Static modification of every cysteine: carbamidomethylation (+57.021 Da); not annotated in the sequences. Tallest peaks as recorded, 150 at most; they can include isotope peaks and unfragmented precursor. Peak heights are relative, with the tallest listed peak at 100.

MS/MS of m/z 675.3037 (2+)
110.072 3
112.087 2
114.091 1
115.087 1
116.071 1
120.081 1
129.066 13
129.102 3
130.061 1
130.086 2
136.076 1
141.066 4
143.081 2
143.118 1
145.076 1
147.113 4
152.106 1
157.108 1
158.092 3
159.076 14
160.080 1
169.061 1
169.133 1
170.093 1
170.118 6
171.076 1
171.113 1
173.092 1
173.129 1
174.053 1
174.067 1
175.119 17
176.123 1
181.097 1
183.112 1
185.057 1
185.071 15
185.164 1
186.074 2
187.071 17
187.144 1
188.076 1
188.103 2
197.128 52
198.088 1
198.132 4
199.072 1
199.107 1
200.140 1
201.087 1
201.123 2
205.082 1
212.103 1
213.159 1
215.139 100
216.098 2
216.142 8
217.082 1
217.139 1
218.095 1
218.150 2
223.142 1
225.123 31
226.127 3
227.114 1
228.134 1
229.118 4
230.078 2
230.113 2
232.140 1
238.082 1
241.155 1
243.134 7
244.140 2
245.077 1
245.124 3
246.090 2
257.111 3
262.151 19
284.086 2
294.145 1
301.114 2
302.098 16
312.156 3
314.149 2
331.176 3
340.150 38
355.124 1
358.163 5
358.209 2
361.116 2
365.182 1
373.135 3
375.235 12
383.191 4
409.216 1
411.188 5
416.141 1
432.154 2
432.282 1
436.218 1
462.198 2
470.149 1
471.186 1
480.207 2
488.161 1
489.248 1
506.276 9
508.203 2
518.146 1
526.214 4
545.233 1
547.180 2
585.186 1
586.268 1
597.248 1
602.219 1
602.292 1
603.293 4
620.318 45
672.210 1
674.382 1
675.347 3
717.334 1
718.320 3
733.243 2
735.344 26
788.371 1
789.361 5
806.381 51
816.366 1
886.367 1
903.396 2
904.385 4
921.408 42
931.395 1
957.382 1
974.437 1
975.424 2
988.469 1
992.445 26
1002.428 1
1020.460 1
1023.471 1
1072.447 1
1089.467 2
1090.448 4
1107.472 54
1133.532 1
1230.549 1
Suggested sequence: EIDADADNMLSR
Confidence in the match: firm
Mods: none | Formula: C53H88N16O23S | Mass error: -0.0 ppm | Matched intensity: 76% | Cleavages seen: 10 of 11 | Measured neutral mass: 1348.593 Da
Annotated peaks: R-NH3 immonium at 112.087 | y_1-H2O at 157.108 | y_1-NH3 at 158.092 | int DA-CO at 159.076 | int DA-CO isotope at 160.080 | int LS-CO at 173.129 | y_1 at 175.119 | y_1 isotope at 176.123 | int LS-H2O at 183.112 | int DA at 187.071 | int DA isotope at 188.076 | int LS at 201.123 | a_2 at 215.139 | a_2 isotope at 216.142 | int NM-CO at 218.095 | b_2-H2O at 225.123 | b_2-H2O isotope at 226.127 | int ID at 229.118 | int DN at 230.078 | b_2 at 243.134 | y_2-H2O at 244.140 | y_2-NH3 at 245.124 | int NM at 246.090 | y_2 at 262.151 | int ADN at 301.114 | int DAD at 302.098 | b_3-H2O at 340.150 | b_3 at 358.163 | y_3-NH3 at 358.209 | int DNM at 361.116 | int DADA at 373.135 | y_3 at 375.235 | b_4-H2O at 411.188 | int DADN at 416.141 | int ADNM at 432.154 | y_4-NH3 at 489.248 | y_4 at 506.276 | b_5-H2O at 526.214 | y_10-H2O++ at 545.233 | b_6-H2O at 597.248 | y_5-NH3 at 603.293 | y_5 at 620.318 | y_6-H2O at 717.334 | y_6-NH3 at 718.320 | y_6 at 735.344 | y_7-H2O at 788.371 | y_7-NH3 at 789.361 | y_7 at 806.381 | y_8-H2O at 903.396 | y_8-NH3 at 904.385 | y_8 at 921.408 | y_9-H2O at 974.437 | y_9-NH3 at 975.424 | y_9 at 992.445 | y_10-H2O at 1089.467 | y_10-NH3 at 1090.448 | y_10 at 1107.472

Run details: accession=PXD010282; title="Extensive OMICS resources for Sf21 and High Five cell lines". Organisms in this study: Spodoptera frugiperda and Trichoplusia ni. Sample details: strain: Sf21; material: cells; extract: tryptic peptides, high pH reversed-phase prefractionated; method: MaxQuant Andromeda peak list, HCD FTMS. Proteins were proteolysed with trypsin. Where isotope peaks gave a fragment's charge, it was converted to its singly charged m/z.